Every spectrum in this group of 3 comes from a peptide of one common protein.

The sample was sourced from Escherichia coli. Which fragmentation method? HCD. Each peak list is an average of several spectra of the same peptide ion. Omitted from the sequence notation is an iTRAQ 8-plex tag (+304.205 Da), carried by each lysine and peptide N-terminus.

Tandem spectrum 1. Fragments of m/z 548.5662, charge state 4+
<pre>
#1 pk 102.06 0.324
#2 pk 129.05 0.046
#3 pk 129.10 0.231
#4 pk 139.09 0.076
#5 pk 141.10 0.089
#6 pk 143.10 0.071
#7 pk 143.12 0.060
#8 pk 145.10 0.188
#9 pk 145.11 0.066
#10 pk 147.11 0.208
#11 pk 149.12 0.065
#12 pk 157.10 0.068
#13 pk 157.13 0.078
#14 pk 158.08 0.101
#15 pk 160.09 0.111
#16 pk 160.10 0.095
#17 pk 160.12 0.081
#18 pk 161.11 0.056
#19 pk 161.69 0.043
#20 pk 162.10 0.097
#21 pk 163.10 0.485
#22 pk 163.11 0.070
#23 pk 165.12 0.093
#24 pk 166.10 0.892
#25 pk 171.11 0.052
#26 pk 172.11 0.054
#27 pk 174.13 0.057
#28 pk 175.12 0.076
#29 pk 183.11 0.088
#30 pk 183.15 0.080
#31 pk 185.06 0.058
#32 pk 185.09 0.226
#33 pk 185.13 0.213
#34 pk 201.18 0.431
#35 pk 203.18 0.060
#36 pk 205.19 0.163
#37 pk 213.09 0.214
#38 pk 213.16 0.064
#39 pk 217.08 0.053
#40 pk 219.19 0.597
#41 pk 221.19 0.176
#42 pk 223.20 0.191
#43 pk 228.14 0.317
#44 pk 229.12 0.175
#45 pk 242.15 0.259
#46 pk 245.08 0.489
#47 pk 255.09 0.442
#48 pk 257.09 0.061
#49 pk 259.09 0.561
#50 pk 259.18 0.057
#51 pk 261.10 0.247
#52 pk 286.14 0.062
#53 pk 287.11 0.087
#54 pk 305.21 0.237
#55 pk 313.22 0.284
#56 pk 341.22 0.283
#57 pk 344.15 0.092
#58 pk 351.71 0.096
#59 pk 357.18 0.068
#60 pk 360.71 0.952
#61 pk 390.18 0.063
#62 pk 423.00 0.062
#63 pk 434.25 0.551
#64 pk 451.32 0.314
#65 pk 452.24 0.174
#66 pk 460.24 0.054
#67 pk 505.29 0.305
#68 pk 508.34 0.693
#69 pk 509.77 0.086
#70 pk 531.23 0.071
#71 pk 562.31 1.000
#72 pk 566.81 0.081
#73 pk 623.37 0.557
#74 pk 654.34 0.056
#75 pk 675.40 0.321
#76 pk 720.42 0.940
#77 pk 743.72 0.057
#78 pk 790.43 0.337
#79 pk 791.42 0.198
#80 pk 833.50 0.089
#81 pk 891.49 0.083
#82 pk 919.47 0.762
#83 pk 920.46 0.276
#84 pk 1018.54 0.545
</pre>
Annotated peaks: y1 at 451.32 | y2 at 508.34 | y3 at 623.37 | y4 at 720.42 | y4^2 at 360.71 | y5 at 833.50 | b1 at 434.25 | b2 at 505.29 | b3 at 562.31 | b4 at 675.40 | b6 at 919.47 | b7 at 1018.54 | y4-H2O^2 at 351.71 | int AGV at 228.14 | int AGI at 242.15 | int GID at 286.14 | int VIAG at 341.22 | int DEV at 344.15 | int AGID at 357.18 | Imm-E at 102.06 | cleaved tag at 305.21 | b6 13C at 920.46
Possible sequences:
1. EAGIDEVIAGVLPDGK (prob. 0.99)

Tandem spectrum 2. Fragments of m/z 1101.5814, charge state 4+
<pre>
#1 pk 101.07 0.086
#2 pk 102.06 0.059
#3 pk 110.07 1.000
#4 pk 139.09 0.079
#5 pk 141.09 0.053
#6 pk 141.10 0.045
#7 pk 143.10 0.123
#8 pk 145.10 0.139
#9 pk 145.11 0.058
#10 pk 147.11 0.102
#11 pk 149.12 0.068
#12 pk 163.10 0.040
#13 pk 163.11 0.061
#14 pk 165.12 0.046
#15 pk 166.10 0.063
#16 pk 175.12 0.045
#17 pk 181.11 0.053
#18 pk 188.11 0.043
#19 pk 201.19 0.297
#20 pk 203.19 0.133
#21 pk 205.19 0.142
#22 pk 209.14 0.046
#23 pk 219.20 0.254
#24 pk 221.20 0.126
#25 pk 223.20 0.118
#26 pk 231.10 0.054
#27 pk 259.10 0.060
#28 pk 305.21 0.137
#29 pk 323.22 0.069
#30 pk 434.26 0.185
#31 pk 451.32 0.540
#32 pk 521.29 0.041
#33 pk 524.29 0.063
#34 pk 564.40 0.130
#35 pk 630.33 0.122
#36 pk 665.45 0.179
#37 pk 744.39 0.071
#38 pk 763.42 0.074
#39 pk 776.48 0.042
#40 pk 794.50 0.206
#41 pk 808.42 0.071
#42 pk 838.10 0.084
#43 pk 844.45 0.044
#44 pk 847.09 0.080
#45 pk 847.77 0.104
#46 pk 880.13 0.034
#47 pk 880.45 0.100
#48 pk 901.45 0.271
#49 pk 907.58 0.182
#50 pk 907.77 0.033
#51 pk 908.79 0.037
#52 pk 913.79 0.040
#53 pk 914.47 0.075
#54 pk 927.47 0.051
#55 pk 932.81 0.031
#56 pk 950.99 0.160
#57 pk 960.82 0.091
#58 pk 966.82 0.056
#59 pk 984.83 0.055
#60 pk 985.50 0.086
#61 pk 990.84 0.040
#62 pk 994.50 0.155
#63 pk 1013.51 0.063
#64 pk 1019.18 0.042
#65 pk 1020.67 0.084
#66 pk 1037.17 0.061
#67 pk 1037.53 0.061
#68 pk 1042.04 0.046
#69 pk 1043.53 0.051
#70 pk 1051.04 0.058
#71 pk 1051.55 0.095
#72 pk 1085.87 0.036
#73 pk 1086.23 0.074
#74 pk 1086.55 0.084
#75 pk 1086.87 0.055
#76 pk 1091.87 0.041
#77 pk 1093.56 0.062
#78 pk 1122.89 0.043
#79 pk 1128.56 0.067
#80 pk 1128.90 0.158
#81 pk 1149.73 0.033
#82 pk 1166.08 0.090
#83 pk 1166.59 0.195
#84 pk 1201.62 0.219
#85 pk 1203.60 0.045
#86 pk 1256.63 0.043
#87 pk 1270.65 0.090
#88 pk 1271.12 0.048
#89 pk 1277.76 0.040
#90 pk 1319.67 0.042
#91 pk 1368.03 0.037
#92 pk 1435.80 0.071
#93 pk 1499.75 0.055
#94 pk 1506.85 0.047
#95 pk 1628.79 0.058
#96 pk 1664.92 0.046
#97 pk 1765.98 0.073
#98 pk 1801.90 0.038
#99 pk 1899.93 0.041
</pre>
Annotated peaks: y1 at 451.32 | y2 at 564.40 | y3 at 665.45 | y4 at 794.50 | y5 at 907.58 | y6 at 1020.67 | y8 at 1277.76 | y13 at 1664.92 | y14 at 1765.98 | b1 at 434.26 | b2 at 521.29 | b4 at 763.42 | b6^2 at 524.29 | b8^2 at 630.33 | b10^2 at 744.39 | b11^2 at 808.42 | b13 at 1801.90 | b13^2 at 901.45 | b14^2 at 950.99 | b15^2 at 994.50 | b16^2 at 1051.04 | b18^2 at 1166.08 | b19^2 at 1201.62 | b20^3 at 847.09 | b21^2 at 1319.67 | b22^3 at 913.79 | b23^3 at 932.81 | b26^3 at 1019.18 | b28^3 at 1085.87 | b29^3 at 1128.56 | y4-H2O at 776.48 | b15-H2O^2 at 985.50 | b16-H2O^2 at 1042.04 | int TE at 231.10 | Imm-Q at 101.07 | Imm-E at 102.06 | Imm-H at 110.07 | cleaved tag at 305.21 | b16^2 13C at 1051.55 | b29^3 13C at 1128.90 | b18^2 13C at 1166.59
Possible sequences:
1. ESLEQRPDVEQADVSITEAHVTGTASAEQLIETIK (prob. 0.99)

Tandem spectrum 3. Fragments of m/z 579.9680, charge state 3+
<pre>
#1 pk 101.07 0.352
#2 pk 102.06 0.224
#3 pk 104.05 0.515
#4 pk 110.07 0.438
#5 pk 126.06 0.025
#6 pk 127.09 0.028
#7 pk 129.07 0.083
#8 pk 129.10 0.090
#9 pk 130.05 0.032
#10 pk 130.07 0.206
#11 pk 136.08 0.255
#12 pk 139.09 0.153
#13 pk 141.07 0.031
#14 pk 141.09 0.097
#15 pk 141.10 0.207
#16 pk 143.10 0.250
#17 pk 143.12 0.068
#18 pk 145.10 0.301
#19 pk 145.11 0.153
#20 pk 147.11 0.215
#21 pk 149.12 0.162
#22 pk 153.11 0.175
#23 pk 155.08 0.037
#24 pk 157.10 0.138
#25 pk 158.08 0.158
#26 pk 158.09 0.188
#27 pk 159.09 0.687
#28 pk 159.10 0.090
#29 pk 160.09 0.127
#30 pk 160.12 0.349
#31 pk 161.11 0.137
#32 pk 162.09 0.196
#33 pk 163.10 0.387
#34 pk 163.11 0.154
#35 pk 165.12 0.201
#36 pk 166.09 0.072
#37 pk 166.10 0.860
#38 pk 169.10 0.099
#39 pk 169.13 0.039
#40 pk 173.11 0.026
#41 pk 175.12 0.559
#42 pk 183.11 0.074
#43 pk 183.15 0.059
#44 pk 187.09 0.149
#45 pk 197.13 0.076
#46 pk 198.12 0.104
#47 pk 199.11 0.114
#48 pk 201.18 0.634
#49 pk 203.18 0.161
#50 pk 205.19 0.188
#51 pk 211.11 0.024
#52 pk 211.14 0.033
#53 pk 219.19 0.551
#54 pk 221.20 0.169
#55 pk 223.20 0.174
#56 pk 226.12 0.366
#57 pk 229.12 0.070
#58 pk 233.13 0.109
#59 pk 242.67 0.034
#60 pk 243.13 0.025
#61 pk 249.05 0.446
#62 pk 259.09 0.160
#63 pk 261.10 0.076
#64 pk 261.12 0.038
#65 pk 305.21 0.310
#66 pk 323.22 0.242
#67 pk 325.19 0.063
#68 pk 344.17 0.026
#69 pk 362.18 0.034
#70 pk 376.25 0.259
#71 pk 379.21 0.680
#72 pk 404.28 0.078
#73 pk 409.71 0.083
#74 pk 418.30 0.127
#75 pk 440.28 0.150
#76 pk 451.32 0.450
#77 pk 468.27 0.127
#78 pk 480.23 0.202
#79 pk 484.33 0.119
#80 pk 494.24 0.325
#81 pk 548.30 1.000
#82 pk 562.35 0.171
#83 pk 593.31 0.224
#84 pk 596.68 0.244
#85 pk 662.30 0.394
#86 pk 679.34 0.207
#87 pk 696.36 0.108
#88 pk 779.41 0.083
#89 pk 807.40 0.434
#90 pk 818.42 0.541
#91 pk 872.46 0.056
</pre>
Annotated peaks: y1 at 175.12 | y3 at 379.21 | y4 at 494.24 | y5 at 593.31 | y7 at 818.42 | y7^2 at 409.71 | b1 at 376.25 | b3 at 548.30 | b4 at 679.34 | b5 at 807.40 | y1-NH3 at 158.09 | y3-NH3 at 362.18 | a5 at 779.41 | int PQV at 325.19 | Imm-Q at 101.07 | Imm-M at 104.05 | cleaved tag at 305.21
Possible sequences:
1. AGDMQLPQVN[+0.9840]GFR (prob. 0.99)

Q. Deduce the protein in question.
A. Copper-exporting P-type ATPase (copA, Q59385).

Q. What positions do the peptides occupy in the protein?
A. ESLEQRPDVEQADVSITEAHVTGTASAEQLIETIK (23-57), AGDMQLPQVNGFR (572-584), EAGIDEVIAGVLPDGK (686-701).

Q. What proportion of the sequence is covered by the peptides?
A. Coverage = 64/834 residues = 8%.